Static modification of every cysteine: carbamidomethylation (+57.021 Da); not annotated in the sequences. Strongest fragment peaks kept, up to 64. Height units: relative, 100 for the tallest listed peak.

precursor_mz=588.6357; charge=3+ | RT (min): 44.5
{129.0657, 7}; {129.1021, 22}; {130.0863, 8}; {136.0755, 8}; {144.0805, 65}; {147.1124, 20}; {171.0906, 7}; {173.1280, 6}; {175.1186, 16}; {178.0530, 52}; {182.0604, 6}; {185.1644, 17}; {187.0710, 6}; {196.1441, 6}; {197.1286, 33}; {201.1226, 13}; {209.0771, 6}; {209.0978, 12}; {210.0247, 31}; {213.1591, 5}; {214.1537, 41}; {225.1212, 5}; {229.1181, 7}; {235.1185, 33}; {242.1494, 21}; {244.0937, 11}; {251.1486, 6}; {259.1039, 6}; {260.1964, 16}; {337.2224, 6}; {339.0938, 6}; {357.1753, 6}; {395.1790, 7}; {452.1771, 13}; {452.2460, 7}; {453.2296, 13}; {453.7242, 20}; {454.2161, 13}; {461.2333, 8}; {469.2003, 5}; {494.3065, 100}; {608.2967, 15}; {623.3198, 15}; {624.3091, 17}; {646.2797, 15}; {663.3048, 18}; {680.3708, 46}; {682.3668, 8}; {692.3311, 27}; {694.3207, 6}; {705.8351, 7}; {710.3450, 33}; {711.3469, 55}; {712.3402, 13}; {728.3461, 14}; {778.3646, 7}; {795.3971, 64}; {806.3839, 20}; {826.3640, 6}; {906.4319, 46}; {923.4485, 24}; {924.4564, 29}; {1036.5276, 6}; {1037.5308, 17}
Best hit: QLIDNGSLQDGEPHLK
Match confidence: very strong, 99%
Elemental formula: C75H122N22O27
Calculated mass: 1762.8850 Da
Source protein: NADH-quinone oxidoreductase (RAM_02695, A0A9R0NR27)
Position in protein: 733-748
Organism: Amycolatopsis mediterranei
Precursor neutral mass: 1762.885 Da
Order not shown by the fragments: Q1-L2, I3-L8, G11-E12, P13-H14
Labelled peaks: y1 = 147.1124; y2 = 260.1964; y4 = 494.3065; y6 = 680.3708; y7 = 795.3971; y8 = 923.4485; b2 = 242.1494; y1-H2O = 129.1021; y1-NH3 = 130.0863; y7-NH3 = 778.3646; y8-NH3 = 906.4319; b2-NH3 = 225.1212; b3-H2O = 337.2224; b4-H2O = 452.2460; b4-NH3 = 453.2296; b7-H2O = 710.3450; a2 = 214.1537; internal SL-CO = 173.1280; internal GE = 187.0710; internal SL = 201.1226; internal ID = 229.1181; internal PH = 235.1185; internal QD = 244.0937; internal HL = 251.1486; internal NGS = 259.1039; internal LQD = 357.1753

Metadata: The sample is from Amycolatopsis mediterranei S699. Experimental condition: material: cells. Digested with trypsin. The instrument was Q Exactive.